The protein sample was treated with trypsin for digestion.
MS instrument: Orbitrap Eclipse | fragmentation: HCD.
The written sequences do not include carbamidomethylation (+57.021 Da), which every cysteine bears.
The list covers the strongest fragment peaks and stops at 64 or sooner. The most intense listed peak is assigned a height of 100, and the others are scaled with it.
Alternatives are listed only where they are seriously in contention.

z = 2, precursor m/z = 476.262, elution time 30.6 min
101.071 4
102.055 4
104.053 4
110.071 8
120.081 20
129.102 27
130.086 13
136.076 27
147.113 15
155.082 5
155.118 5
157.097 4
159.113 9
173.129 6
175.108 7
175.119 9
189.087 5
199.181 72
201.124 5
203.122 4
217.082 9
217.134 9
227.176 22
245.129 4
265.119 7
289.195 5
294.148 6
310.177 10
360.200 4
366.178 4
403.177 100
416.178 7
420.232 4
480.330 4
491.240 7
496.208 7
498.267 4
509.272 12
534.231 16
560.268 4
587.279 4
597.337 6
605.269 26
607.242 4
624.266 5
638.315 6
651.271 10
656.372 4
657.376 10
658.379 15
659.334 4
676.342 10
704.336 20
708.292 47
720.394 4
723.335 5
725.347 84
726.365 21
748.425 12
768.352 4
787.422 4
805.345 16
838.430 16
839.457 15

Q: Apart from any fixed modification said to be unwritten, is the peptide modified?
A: No reportable modification.

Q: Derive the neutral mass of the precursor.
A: The expression (m/z − 1.00728) × 2 evaluates to 950.509 Da.

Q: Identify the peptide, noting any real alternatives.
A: LLSEAQYK (99%)

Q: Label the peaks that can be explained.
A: 147.113 y1 | 310.177 y2 | 509.272 y4 | 638.315 y5 | 725.347 y6 | 838.430 y7 | 227.176 b2 | 129.102 y1-H2O | 130.086 y1-NH3 | 199.181 a2 | 416.178 int SEAQ | 101.071 Imm-Q | 102.055 Imm-E | 136.076 Imm-Y
Looks chimeric with: FPGCMQGR (2+), giving 175.119 y1 | 245.129 b2 | 360.200 y3 | 491.240 y4 | 651.271 y5 | 708.292 y6 | 805.345 y7